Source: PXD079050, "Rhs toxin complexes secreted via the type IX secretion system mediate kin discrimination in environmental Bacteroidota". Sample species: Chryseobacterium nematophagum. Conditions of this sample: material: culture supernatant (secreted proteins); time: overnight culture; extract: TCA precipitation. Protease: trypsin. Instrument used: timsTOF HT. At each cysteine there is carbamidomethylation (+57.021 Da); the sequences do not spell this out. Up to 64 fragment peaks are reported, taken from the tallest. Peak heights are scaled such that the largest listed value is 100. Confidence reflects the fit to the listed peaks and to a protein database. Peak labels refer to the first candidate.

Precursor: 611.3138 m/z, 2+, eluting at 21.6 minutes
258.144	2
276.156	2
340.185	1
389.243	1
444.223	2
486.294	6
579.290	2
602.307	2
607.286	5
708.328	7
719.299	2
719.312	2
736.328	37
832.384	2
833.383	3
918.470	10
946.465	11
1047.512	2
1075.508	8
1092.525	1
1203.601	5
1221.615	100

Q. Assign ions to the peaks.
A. y2 276.156 | y3 389.243 | y4 486.294 | b4 444.223 | b5 607.286 | b6 736.328 | b7 833.383 | b8 946.465 | b9 1075.508 | y2-H2O 258.144 | y9-H2O 1047.512 | b6-NH3 719.299 | a5 579.290 | a8 918.470 | precursor-H2O^2 602.307 | precursor 1221.615

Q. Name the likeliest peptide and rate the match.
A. RDTAYEPIEK
Assignment confidence: 99%
Other possibilities: none found

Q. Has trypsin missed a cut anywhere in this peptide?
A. 1: after R1.